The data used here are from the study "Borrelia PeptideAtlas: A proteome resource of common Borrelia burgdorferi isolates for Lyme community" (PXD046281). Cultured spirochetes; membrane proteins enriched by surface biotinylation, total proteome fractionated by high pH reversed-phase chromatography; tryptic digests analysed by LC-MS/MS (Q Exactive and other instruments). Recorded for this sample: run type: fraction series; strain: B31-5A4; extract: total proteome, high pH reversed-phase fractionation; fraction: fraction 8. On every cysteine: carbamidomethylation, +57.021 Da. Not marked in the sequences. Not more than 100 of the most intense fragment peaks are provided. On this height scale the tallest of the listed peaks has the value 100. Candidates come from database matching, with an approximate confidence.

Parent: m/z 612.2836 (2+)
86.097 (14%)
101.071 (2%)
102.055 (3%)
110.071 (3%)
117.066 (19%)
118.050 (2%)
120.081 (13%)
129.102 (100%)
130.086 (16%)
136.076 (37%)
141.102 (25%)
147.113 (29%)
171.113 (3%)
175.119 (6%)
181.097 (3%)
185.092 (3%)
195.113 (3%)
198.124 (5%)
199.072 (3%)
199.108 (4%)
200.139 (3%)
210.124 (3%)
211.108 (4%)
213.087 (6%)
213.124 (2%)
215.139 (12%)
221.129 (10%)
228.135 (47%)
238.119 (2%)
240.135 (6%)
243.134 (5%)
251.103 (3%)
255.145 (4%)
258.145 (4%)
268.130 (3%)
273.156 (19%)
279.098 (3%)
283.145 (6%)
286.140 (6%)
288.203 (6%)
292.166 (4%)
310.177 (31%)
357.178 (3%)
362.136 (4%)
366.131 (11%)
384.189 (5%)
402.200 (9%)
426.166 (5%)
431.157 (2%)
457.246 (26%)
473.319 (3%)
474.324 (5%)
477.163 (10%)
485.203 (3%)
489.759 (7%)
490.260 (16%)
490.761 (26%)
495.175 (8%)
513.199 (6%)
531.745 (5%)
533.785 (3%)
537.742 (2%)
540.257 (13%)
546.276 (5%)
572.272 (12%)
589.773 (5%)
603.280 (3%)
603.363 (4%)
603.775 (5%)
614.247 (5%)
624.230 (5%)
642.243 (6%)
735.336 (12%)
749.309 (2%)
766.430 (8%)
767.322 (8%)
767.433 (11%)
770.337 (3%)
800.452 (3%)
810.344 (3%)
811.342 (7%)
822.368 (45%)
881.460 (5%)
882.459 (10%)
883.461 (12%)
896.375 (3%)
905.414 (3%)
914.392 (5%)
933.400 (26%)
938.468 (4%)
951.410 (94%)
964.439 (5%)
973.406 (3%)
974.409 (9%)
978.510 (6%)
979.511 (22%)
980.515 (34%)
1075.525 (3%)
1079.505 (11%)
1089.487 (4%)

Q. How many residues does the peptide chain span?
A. 9 residues in total.

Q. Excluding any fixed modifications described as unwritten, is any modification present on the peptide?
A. The answer is yes: acetylation on the N-terminus.

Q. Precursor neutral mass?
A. By the relation M = (m/z − 1.00728) × 2, M is 1222.553 Da.

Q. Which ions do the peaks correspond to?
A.
m/z 129.10: y(1)-18
m/z 136.08: Y immonium
m/z 310.18: y(2)
m/z 147.11: y(1)
m/z 457.25: y(3)
m/z 130.09: y(1)-17
m/z 86.10: L/I immonium
m/z 120.08: F immonium
m/z 572.27: y(4)
m/z 767.32: b(6)
m/z 603.78: precursor-17(2+)
m/z 426.17: internal DFY
m/z 243.13: a(2)
m/z 914.39: b(7)
m/z 292.17: y(2)-18
m/z 896.38: b(7)-18
m/z 603.28: precursor-18(2+)
m/z 749.31: b(6)-18

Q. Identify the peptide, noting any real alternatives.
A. [Acetyl]-DLYAFDFYK
Confidence: high, 99%